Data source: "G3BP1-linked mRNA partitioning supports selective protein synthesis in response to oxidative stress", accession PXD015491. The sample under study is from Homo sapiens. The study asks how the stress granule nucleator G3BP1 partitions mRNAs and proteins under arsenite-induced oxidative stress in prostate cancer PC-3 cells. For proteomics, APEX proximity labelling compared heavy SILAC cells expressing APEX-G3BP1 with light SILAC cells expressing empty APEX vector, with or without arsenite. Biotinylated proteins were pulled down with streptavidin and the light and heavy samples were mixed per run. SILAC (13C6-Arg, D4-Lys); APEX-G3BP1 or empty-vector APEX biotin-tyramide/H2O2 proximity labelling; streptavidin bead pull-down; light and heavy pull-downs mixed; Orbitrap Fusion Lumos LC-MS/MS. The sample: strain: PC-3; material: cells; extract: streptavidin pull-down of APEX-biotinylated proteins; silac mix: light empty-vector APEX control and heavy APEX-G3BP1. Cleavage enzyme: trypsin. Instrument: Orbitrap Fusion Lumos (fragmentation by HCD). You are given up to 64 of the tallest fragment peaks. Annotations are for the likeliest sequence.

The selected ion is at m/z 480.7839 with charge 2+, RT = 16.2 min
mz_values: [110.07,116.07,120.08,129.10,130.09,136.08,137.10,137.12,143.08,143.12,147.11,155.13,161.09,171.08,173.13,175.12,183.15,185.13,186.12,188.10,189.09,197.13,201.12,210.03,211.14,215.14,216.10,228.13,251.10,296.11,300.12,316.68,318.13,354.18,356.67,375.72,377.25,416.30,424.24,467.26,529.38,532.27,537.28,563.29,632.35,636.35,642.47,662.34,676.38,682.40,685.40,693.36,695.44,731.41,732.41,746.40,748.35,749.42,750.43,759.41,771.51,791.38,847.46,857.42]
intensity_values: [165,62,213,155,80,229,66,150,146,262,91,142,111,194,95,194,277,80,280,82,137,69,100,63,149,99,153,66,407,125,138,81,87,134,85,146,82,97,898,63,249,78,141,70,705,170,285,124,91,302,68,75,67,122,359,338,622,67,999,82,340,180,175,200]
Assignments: nothing assigned
Hits: none found
Measured neutral mass: 959.553 Da